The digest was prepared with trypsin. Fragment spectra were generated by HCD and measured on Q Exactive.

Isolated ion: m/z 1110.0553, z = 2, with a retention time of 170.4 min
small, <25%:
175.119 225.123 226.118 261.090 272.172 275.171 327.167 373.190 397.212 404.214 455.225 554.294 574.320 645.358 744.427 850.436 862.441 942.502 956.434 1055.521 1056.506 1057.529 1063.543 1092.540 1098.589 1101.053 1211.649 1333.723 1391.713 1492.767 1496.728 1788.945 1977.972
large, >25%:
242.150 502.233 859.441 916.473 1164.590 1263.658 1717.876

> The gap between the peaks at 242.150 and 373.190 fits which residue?
Delta = 131.040; match: methionine (M) (residue mass 131.040).

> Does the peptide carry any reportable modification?
None to report.

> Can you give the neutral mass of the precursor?
2218.096 Da = 2 × (m/z − 1.00728).

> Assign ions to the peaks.
275.171: y3+; 404.214: y4+; 574.320: y6+; 645.358: y7+; 744.427: y8+; 916.473: y10+; 1063.543: y11+; 1164.590: y12+; 1263.658: y13+; 1391.713: y14+; 1492.767: y15+; 1717.876: y17+; 1977.972: y19+; 242.150: b2+; 373.190: b3+; 502.233: b4+; 1055.521: b9+; 850.436: y17-H2O++; 225.123: b2-NH3+; 1101.053: prec-H2O++; 226.118: internal PQ; 261.090: internal ME; 327.167: internal PQT; 455.225: internal PQTQ; 554.294: internal PQTQV

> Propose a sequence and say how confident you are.
* LQMEPQTQVTFGDVAGIEGAK	firm, 99%

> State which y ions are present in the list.
y3, y4, y6, y7, y8, y10, y11, y12, y13, y14, y15, y17 and y19.